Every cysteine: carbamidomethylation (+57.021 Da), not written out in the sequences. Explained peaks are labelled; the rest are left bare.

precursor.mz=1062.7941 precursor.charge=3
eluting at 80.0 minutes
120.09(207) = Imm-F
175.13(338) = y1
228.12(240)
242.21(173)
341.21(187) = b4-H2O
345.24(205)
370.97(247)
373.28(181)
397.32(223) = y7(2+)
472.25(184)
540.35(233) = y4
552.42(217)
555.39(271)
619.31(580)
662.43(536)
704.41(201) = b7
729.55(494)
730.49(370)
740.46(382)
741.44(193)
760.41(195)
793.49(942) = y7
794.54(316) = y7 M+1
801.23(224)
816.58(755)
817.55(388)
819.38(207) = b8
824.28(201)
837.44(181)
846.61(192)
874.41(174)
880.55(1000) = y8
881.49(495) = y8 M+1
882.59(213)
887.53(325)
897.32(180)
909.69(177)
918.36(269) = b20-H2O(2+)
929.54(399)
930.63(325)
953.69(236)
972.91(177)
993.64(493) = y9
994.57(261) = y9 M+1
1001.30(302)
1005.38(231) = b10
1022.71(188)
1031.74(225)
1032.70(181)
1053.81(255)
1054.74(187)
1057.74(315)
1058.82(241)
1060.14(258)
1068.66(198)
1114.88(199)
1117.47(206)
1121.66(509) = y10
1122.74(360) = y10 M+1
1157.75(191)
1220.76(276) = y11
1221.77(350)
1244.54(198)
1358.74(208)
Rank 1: LSSADDDDADGDADDGSSSGIVQISPGVFM(ox)AR [fairly high]
Modified residues: oxidation on M30
Formula: C128H200N36O57S
Error: +0.8 ppm
Cleavages seen: 10 of 31
Protein's organism: Toxoplasma gondii
Precursor neutral mass: 3185.360 Da

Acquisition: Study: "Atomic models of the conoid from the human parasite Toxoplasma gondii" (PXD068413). Sample species: Toxoplasma gondii. Digest: trypsin. Spectra were acquired on Orbitrap Eclipse. Expect fragment mass errors of up to 0.5 m/z.